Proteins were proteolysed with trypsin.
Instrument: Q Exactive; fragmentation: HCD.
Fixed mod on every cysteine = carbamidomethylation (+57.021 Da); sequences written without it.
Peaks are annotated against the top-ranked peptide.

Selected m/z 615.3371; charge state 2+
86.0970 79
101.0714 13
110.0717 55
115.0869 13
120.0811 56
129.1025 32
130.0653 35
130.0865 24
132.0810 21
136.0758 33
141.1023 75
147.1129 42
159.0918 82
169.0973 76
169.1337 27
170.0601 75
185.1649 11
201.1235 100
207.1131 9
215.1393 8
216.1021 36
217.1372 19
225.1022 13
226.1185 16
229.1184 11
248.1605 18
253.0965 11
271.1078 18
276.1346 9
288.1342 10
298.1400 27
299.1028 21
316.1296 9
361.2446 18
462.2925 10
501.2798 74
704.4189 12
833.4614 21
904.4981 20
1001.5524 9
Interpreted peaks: 147.1129: y1, 248.1605: y2, 361.2446: y3, 462.2925: y4, 704.4189: y6, 833.4614: y7, 904.4981: y8, 1001.5524: y9, 501.2798: y9^2+, 229.1184: b2, 129.1025: y1-H2O, 130.0865: y1-NH3, 201.1235: a2, 298.1400: int PAE, 86.0970: imm. L/I
Candidate peptides: {"DIPAEIETLTK": "confident, 99%"}
Chemical formula: C54H92N12O20 | Calculated monoisotopic mass: 1228.6551 Da | Intensity explained: 40% | Bond coverage: 8 of 10